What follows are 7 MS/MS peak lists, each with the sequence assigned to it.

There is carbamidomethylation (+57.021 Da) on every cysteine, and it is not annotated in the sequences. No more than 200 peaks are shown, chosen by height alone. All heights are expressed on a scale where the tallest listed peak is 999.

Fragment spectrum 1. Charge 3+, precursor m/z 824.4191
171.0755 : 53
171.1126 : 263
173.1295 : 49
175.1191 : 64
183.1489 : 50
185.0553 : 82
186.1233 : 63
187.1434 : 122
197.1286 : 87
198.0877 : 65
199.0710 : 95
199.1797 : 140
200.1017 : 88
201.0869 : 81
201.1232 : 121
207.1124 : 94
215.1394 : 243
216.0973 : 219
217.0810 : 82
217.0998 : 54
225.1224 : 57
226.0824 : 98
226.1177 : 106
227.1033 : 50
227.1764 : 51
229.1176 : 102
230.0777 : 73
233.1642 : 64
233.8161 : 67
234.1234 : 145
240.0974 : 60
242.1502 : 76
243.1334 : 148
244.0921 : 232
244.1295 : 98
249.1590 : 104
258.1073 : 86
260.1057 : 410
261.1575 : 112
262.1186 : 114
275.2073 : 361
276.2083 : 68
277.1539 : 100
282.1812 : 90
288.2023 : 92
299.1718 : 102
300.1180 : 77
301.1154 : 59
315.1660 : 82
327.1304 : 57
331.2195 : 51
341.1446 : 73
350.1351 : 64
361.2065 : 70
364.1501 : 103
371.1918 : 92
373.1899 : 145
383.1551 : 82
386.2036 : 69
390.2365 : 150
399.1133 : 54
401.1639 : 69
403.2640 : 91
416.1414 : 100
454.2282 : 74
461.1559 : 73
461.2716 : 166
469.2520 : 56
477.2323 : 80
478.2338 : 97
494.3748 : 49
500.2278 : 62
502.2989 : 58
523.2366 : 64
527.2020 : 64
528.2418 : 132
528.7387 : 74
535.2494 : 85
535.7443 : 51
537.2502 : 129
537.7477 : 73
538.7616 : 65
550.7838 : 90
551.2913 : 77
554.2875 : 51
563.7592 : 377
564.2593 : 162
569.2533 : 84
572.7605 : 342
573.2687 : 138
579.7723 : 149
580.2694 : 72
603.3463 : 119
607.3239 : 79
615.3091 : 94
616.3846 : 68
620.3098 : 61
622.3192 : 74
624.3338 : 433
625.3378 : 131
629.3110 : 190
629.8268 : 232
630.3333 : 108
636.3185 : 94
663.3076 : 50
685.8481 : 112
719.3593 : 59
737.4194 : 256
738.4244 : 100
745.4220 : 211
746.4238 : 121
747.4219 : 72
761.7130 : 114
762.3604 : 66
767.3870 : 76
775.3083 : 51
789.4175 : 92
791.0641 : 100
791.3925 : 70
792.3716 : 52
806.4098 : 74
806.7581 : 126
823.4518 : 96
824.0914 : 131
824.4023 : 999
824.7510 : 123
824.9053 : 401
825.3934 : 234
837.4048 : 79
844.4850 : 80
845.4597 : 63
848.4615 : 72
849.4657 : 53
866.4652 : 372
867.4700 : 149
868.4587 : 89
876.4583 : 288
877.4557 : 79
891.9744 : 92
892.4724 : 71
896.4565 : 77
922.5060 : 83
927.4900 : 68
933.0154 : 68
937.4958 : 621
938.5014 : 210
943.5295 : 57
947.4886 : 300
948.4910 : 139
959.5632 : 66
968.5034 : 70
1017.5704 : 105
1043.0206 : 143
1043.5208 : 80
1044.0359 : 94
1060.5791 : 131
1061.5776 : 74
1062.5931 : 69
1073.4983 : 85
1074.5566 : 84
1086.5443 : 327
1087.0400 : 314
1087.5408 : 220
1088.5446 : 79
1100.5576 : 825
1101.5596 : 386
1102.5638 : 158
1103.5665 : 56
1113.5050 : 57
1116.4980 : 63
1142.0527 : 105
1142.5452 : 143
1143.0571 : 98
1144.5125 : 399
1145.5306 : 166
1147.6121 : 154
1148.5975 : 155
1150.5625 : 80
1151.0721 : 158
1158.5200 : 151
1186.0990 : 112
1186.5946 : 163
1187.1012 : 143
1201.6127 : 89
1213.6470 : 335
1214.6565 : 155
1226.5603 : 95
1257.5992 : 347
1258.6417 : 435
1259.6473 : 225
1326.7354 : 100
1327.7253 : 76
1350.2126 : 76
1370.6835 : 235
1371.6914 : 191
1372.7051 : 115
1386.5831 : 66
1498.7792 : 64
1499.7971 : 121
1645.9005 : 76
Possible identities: {"VAQSCAAHFTALLYAEIYADKK isolated at M+1": "99%"}
Matched intensity: 52% | Order not fixed by the main ion series: C5-A6, F9-T10
Annotation: 1100.56 is y9, 937.50 is y8, 624.33 is y5, 1144.51 is b11, 1101.56 is y9 13C, 563.76 is b11-H2O^2, 866.47 is y7, 275.21 is y2, 1257.60 is b12, 572.76 is b11^2, 1213.65 is y10, 1086.54 is y19^2, 1087.04 is y19^2 13C, 171.11 is b2, 737.42 is y6, 215.14 is internal-EI-CO, 1370.68 is b13, 1087.54 is y19^2 13C2, 216.10 is internal-QS, 938.50 is y8 13C, 1371.69 is b13 13C, 629.31 is b12^2, 461.27 is y4, 1145.53 is b11 13C, 1186.59 is y21^2 13C, 564.26 is b11-H2O^2 13C, 1151.07 is y20^2 13C, 1102.56 is y9 13C2, 1214.66 is y10 13C, 390.24 is y3, 867.47 is y7 13C, 243.13 is internal-EI, 1043.02 is y18^2, 1187.10 is y21^2 13C2, 1142.55 is y20-NH3^2 13C, 199.18 is internal-LL-CO, 573.27 is b11^2 13C, 625.34 is y5 13C, 824.09 is prec^3, 537.25 is b10^2, 1372.71 is b13 13C2, 685.85 is b13^2, 1186.10 is y21^2, 1142.05 is y20-NH3^2, 249.16 is internal-LY-CO, 364.15 is internal-YAE, 299.17 is b3, 277.15 is internal-LY, 1326.74 is y11, 791.06 is y21^3, 738.42 is y6 13C, 244.13 is internal-DK, 1143.06 is y20-NH3^2 13C2, 478.23 is internal-YADK, 1044.04 is y18^2 13C2, 891.97 is y15^2, 550.78 is y9^2, 868.46 is y7 13C2, 200.10 is internal-AQ, 1073.50 is b10, 315.17 is internal-ADK, 201.09 is internal-AE, 477.23 is internal-LYAE, 1150.56 is y20^2, 1043.52 is y18^2 13C, 607.32 is y10^2, 551.29 is y9^2 13C, 767.39 is b14^2, 1327.73 is y11 13C, 1645.90 is y14, 537.75 is b10^2 13C, 848.46 is y7-H2O, 892.47 is y15^2 13C, 791.39 is y21^3 13C, 386.20 is b4, 276.21 is y2 13C, 927.49 is y16^2, 198.09 is internal-QS-H2O, 350.14 is internal-YAD, 620.31 is b12-H2O^2, 225.12 is internal-EI-H2O, 1103.57 is y9 13C3, 469.25 is y8^2, 217.10 is internal-QS 13C, 849.47 is y7-H2O 13C, 227.18 is internal-LL

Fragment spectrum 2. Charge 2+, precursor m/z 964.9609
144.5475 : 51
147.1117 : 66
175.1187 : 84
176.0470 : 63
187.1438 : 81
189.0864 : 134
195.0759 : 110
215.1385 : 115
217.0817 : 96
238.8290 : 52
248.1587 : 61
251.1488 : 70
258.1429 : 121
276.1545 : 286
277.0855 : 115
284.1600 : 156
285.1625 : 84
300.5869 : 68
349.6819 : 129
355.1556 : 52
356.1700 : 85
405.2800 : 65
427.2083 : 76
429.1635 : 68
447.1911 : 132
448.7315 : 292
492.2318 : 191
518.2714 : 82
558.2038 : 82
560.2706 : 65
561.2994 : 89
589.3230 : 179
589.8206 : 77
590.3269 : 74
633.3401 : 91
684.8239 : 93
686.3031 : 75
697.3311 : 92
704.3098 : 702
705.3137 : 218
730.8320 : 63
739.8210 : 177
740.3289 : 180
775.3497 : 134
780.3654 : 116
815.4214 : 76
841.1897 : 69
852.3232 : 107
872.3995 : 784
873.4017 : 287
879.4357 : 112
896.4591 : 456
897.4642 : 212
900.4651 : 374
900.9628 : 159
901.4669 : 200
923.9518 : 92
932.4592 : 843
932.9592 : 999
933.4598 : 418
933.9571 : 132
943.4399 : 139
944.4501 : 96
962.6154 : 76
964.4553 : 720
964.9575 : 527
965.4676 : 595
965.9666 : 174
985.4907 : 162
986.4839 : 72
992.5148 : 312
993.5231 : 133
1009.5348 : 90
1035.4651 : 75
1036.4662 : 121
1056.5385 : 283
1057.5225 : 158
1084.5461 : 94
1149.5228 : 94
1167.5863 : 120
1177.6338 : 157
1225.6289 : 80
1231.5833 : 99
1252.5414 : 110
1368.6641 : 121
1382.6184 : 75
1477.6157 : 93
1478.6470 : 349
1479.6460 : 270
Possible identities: {"GLM(ox)ELHM(ox)VLPAPDTDEK isolated at M+1": "99%"}
Matched intensity: 60% | Order not fixed by the main ion series: G1-E4, P12-D13, T14-D15
Annotation: 932.96 is prec-CH4SO^2 13C, 932.46 is prec-CH4SO^2, 872.40 is y8, 964.46 is prec^2, 704.31 is y6, 965.47 is prec^2 13C2, 964.96 is prec^2 13C, 933.46 is prec-CH4SO^2 13C2, 992.51 is b9-CH4SO, 873.40 is y8 13C, 276.15 is y2, 1056.54 is b9, 705.31 is y6 13C, 492.23 is y4, 965.97 is prec^2 13C3, 985.49 is y9, 943.44 is b8, 775.35 is y7, 993.52 is b9-CH4SO 13C, 447.19 is b4, 933.96 is prec-CH4SO^2 13C3, 1368.66 is y12, 258.14 is y2-H2O, 1167.59 is y11-CH4SO, 780.37 is b7-CH4SO, 879.44 is b8-CH4SO, 1231.58 is y11, 944.45 is b8 13C, 1084.55 is y10, 684.82 is y12^2, 697.33 is b6, 633.34 is b6-CH4SO, 558.20 is internal-PDTDE, 686.30 is y6-H2O, 986.48 is y9 13C, 429.16 is internal-PDTD, 147.11 is y1, 560.27 is b5

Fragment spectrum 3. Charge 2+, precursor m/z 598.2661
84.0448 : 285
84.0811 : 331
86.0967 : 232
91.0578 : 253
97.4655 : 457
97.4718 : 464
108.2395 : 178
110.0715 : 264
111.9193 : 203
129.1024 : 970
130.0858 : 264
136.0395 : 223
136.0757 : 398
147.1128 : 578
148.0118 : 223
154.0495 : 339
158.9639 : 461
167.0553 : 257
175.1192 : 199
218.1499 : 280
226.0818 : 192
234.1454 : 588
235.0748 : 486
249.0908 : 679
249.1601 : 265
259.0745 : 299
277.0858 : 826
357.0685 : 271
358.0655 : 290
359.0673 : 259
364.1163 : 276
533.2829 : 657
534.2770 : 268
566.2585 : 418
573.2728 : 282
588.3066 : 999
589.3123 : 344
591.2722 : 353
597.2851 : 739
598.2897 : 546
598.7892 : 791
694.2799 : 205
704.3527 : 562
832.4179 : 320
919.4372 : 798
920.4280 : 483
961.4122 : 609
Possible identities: {"M(ox)ESQLQNDSK": "99%"}
Precursor mass error: -0.9 ppm | Matched intensity: 43% | Order not fixed by the main ion series: M1-E2, Q6-D8
Annotation: 129.10 is y1-H2O, 277.09 is b2, 919.44 is y8, 249.09 is a2, 234.15 is y2, 147.11 is y1, 704.35 is y6, 920.43 is y8 13C, 566.26 is prec-CH4SO^2, 591.27 is y5, 84.08 is immonium K-NH3, 832.42 is y7, 259.07 is b2-H2O, 84.04 is immonium E-H2O, 573.27 is y5-H2O, 364.12 is b3, 130.09 is y1-NH3, 86.10 is immonium L/I

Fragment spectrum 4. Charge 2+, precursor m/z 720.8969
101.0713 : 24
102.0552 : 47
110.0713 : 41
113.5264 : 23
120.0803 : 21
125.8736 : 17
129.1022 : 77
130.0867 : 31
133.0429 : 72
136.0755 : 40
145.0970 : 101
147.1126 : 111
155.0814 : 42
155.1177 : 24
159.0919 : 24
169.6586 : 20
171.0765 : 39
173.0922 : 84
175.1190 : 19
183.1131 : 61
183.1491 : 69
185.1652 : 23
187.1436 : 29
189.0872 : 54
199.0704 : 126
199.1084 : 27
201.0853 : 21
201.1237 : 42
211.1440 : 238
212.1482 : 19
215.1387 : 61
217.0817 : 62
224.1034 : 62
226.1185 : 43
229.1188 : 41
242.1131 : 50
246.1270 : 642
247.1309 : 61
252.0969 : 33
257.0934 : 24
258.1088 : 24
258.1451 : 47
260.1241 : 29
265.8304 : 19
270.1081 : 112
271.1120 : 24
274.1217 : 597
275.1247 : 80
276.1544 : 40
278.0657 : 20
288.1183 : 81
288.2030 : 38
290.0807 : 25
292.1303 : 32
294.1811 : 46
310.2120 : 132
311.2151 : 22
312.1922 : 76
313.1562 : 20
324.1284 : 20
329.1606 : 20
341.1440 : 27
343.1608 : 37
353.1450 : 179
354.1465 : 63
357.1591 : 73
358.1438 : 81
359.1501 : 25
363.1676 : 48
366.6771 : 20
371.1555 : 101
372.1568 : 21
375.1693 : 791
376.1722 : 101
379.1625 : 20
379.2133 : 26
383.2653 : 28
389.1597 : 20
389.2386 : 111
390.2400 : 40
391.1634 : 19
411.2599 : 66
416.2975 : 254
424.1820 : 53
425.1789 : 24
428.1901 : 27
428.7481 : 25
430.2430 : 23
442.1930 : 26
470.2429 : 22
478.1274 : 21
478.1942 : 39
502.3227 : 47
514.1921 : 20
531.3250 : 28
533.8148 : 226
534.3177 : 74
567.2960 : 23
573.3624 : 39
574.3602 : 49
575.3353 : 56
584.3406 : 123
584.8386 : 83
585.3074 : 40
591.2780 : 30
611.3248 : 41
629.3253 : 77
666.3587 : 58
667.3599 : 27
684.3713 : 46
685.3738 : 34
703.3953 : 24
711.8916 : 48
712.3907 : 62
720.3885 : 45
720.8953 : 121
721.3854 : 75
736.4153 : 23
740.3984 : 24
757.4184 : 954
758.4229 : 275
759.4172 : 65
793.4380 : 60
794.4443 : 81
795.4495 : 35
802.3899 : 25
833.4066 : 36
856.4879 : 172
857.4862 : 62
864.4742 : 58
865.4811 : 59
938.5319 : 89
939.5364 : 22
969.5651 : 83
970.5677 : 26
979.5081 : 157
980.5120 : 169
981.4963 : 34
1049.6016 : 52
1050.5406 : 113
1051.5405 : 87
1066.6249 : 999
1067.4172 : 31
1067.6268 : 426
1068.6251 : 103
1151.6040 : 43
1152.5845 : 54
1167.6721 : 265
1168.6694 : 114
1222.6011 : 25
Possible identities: {"CLTPLVPEDLRK": "99%"}
Precursor mass error: -1.0 ppm | Matched intensity: 67% | Order not fixed by the main ion series: C1-L2, P7-E8, L10-R11
Annotation: 1066.62 is y9, 757.42 is y6, 375.17 is b3, 246.13 is a2, 274.12 is b2, 1067.63 is y9 13C, 758.42 is y6 13C, 1167.67 is y10, 416.30 is y3, 211.14 is internal-PL, 533.81 is y9^2, 856.49 is y7, 310.21 is internal-PLV, 584.34 is y10^2, 720.90 is prec^2, 1168.67 is y10 13C, 147.11 is y1, 1068.63 is y9 13C2, 376.17 is b3 13C, 584.84 is y10^2 13C, 969.57 is y8, 275.12 is b2 13C, 129.10 is y1-H2O, 312.19 is internal-LTP, 721.39 is prec^2 13C, 534.32 is y9^2 13C, 357.16 is b3-H2O, 133.04 is a1, 183.15 is internal-PL-CO, 411.26 is internal-TPLV, 759.42 is y6 13C2, 712.39 is prec-NH3^2, 857.49 is y7 13C, 215.14 is internal-LT, 247.13 is a2 13C, 666.36 is b6-H2O, 575.34 is y10-H2O^2, 1049.60 is y9-NH3, 711.89 is prec-H2O^2, 102.06 is immonium E, 294.18 is internal-LTP-H2O, 684.37 is b6, 201.12 is internal-DL-CO, 229.12 is internal-DL, 585.31 is b5, 685.37 is b6 13C, 130.09 is y1-NH3, 187.14 is internal-LT-CO, 531.33 is y4, 667.36 is b6-H2O 13C, 199.11 is internal-TP, 970.57 is y8 13C, 379.21 is y6^2, 428.75 is y7^2, 740.40 is y6-NH3, 567.30 is b5-H2O, 311.22 is internal-PLV 13C, 212.15 is internal-PL 13C

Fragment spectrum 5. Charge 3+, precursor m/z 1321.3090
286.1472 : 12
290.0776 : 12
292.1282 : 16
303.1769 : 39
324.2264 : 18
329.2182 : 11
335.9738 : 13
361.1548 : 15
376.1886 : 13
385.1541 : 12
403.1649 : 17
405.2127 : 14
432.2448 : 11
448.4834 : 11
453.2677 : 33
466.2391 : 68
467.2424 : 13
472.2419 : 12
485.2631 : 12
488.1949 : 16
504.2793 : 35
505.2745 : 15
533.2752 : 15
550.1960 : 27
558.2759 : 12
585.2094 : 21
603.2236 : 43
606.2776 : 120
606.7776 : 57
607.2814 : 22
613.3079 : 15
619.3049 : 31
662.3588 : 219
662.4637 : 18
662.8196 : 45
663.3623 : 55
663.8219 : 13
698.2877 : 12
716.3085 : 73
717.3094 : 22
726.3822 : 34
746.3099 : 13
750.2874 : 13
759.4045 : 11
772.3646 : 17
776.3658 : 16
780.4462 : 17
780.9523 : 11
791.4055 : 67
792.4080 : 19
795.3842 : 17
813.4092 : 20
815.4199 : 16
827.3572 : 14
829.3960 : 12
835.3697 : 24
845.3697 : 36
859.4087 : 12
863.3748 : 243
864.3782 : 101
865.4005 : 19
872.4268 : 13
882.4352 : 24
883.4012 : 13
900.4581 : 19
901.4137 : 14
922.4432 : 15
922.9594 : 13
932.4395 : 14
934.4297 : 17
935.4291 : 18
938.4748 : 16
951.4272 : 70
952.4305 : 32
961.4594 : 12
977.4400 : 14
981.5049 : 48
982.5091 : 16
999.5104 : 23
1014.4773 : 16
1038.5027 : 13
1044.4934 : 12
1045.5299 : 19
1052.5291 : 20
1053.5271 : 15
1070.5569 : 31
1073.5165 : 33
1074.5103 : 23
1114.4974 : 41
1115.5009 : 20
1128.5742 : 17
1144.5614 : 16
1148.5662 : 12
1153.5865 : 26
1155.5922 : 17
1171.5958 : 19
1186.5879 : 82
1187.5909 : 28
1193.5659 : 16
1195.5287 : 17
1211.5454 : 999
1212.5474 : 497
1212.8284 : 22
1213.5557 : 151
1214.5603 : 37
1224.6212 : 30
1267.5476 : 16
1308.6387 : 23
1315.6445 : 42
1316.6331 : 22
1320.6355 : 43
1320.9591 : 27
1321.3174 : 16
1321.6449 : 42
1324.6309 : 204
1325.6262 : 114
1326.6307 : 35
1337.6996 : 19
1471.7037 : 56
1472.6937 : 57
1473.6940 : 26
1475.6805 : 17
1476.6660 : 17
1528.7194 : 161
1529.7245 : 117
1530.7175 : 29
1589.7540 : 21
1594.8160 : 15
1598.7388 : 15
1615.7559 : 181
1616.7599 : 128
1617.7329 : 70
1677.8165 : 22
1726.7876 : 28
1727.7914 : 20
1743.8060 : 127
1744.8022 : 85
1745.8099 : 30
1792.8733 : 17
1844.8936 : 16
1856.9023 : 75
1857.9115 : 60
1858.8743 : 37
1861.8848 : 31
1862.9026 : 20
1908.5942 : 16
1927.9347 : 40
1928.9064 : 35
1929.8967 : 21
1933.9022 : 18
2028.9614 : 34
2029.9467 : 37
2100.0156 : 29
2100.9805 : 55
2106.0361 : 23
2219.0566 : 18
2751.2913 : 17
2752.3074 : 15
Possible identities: {"DEDKDLFPLLECLSSVATALQSGFLPYCEPVYQR isolated at M+1": "99%"}
Matched intensity: 80% | Order not fixed by the main ion series: D1-K4, P8-L9, L13-V16, P30-V31, Q33-R34
Annotation: 1211.55 is y9, 1212.55 is y9 13C, 863.37 is b7, 662.36 is y5, 1324.63 is y10, 1615.76 is y13, 1528.72 is y12, 1213.56 is y9 13C2, 1616.76 is y13 13C, 1743.81 is y14, 606.28 is y9^2, 1529.72 is y12 13C, 1325.63 is y10 13C, 864.38 is b7 13C, 1744.80 is y14 13C, 1186.59 is b10, 1856.90 is y15, 716.31 is b6, 951.43 is y7, 466.24 is y3, 791.41 is y6, 1857.91 is y15 13C, 1472.69 is y11 13C, 606.78 is y9^2 13C, 1471.70 is y11, 663.36 is y5 13C, 662.82 is y10^2, 603.22 is b5, 1315.64 is b11, 1114.50 is y8, 1927.93 is y16, 303.18 is y2, 2029.95 is y17 13C, 1214.56 is y9 13C3, 845.37 is b7-H2O, 504.28 is internal-KDLF, 1326.63 is y10 13C2, 1928.91 is y16 13C, 2028.96 is y17, 726.38 is internal-PLLECL, 1073.52 is b9, 453.27 is internal-PLLE, 952.43 is y7 13C, 1861.88 is b16, 1745.81 is y14 13C2, 1530.72 is y12 13C2, 2100.02 is y18, 1726.79 is y14-NH3, 1187.59 is b10 13C, 1320.96 is prec^3, 550.20 is internal-PYCE, 1473.69 is y11 13C2, 835.37 is a7, 1074.51 is b9 13C, 607.28 is y9^2 13C2, 717.31 is b6 13C, 1316.63 is b11 13C, 585.21 is b5-H2O, 1929.90 is y16 13C2, 1727.79 is y14-NH3 13C, 1115.50 is y8 13C, 1862.90 is b16 13C, 792.41 is y6 13C, 1045.53 is a9, 324.23 is internal-PLL, 403.16 is internal-LEC, 1475.68 is b12, 1792.87 is y31-NH3^2, 1476.67 is b12 13C, 488.19 is b4, 292.13 is internal-YQ, 922.44 is b16-H2O^2, 1598.74 is y13-NH3, 361.15 is internal-CLS, 505.27 is internal-KDLF 13C, 613.31 is internal-PLLEC, 405.21 is internal-SGFL, 467.24 is y3 13C, 746.31 is internal-PYCEPV, 922.96 is b16-H2O^2 13C, 376.19 is internal-DLF, 829.40 is b14-H2O^2, 385.15 is internal-LEC-H2O, 1044.49 is b19-NH3^2, 472.24 is internal-DKDL, 290.08 is internal-EC, 698.29 is b6-H2O, 286.15 is y2-NH3

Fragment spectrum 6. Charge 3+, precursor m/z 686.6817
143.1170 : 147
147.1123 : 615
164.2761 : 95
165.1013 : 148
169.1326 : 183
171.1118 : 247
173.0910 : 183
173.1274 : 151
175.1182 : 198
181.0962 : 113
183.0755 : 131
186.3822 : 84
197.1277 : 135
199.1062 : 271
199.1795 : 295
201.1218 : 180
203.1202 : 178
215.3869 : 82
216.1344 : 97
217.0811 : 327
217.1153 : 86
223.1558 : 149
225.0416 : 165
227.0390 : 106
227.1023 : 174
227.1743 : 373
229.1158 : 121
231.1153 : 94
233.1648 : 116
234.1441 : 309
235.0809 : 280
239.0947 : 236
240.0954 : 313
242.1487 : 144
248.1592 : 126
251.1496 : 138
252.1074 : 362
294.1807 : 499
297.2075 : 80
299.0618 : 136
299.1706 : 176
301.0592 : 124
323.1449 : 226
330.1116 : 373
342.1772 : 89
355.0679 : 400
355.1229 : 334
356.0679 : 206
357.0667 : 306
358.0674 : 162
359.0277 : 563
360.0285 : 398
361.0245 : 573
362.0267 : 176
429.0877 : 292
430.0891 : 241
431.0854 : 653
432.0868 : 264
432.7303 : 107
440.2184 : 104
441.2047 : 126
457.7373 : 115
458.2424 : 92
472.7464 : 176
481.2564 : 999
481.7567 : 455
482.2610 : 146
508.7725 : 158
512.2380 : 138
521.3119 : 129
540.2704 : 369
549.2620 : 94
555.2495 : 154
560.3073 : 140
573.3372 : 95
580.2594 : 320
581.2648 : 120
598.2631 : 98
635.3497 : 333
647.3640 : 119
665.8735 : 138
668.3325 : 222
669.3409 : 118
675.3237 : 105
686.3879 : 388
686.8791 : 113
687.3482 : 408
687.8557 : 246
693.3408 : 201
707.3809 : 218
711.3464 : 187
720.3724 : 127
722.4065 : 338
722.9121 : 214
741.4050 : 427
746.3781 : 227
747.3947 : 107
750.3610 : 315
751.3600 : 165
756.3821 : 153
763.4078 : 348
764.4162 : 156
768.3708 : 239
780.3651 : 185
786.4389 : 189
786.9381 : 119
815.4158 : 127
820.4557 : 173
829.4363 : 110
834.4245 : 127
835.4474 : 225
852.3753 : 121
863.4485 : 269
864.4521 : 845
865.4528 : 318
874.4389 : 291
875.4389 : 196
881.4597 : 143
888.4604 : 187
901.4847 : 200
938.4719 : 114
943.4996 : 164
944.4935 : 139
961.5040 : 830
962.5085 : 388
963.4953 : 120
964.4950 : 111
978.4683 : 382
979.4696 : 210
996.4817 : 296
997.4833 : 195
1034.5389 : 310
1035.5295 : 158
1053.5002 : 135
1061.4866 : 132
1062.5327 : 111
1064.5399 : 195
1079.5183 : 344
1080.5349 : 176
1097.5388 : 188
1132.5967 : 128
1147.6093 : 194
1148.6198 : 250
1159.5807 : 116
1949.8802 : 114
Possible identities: {"EAM(ox)LHLGIDTPTQNNIFK": "99%"}
Precursor mass error: -0.9 ppm | Matched intensity: 39% | Order not fixed by the main ion series: E1-H5, N15-I16
Annotation: 481.26 is y8^2, 864.45 is y7, 961.50 is y8, 147.11 is y1, 294.18 is y2, 481.76 is y8^2 13C, 962.51 is y8 13C, 978.47 is b9-H2O, 330.11 is b3-H2O, 540.27 is b10-H2O^2, 763.41 is y6, 1079.52 is b10-H2O, 635.35 is y5, 580.26 is b5-H2O, 865.45 is y7 13C, 750.36 is b7-H2O, 996.48 is b9, 863.45 is b8-H2O, 768.37 is b7, 746.38 is y6-NH3, 668.33 is internal-PTQNNI, 979.47 is b9-H2O 13C, 693.34 is b6-H2O, 997.48 is b9 13C, 1097.54 is b10, 711.35 is b6, 173.09 is a2, 472.75 is y8-NH3^2, 1080.53 is b10-H2O 13C, 751.36 is b7-H2O 13C, 943.50 is y8-H2O, 764.42 is y6 13C, 555.25 is internal-PTQNN, 482.26 is y8^2 13C2, 881.46 is b8, 944.49 is y8-H2O 13C, 183.08 is b2-H2O, 521.31 is y4, 441.20 is internal-PTQN, 581.26 is b5-H2O 13C, 669.34 is internal-PTQNNI 13C, 1159.58 is y10-H2O, 432.73 is y7^2, 598.26 is b5, 549.26 is b10^2, 342.18 is internal-NNI

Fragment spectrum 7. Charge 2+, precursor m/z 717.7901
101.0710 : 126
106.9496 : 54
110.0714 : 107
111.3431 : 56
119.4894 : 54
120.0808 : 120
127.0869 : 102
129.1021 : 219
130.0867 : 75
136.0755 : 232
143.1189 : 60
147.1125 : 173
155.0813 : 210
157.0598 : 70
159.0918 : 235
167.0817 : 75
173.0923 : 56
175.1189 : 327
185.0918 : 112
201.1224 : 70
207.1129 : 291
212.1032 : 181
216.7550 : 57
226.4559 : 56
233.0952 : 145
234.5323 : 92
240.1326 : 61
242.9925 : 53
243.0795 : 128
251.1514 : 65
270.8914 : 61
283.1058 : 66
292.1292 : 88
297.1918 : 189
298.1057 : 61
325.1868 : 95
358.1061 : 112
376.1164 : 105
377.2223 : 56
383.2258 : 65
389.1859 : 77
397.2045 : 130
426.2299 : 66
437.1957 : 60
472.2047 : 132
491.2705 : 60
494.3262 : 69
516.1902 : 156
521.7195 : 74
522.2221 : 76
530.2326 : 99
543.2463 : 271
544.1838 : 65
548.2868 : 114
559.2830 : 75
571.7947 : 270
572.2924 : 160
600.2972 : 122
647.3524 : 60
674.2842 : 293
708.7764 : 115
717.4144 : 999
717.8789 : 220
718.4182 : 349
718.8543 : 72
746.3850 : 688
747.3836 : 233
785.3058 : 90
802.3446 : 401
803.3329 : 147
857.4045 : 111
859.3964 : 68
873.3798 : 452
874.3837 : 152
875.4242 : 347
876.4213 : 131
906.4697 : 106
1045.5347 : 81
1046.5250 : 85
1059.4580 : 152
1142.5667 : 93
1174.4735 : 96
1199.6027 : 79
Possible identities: {"EMDWAQMACHR": "99%"}
Precursor mass error: +1.2 ppm | Matched intensity: 31% | Order not fixed by the main ion series: E1-M2, C9-H10
Annotation: 873.38 is y7, 802.34 is y6, 175.12 is y1, 674.28 is y5, 543.25 is y4, 159.09 is immonium W, 1059.46 is y8, 874.38 is y7 13C, 233.10 is a2, 472.20 is y3, 243.08 is b2-H2O, 101.07 is immonium Q, 708.78 is prec-H2O^2, 358.11 is b3-H2O, 110.07 is immonium H, 376.12 is b3, 530.23 is y8^2, 1174.47 is y9, 785.31 is y6-NH3, 522.22 is y8-NH3^2 13C, 521.72 is y8-NH3^2, 544.18 is b4-H2O, 437.20 is y7^2

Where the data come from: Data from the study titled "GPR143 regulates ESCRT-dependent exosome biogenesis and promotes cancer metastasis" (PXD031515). The analysed material came from Homo sapiens. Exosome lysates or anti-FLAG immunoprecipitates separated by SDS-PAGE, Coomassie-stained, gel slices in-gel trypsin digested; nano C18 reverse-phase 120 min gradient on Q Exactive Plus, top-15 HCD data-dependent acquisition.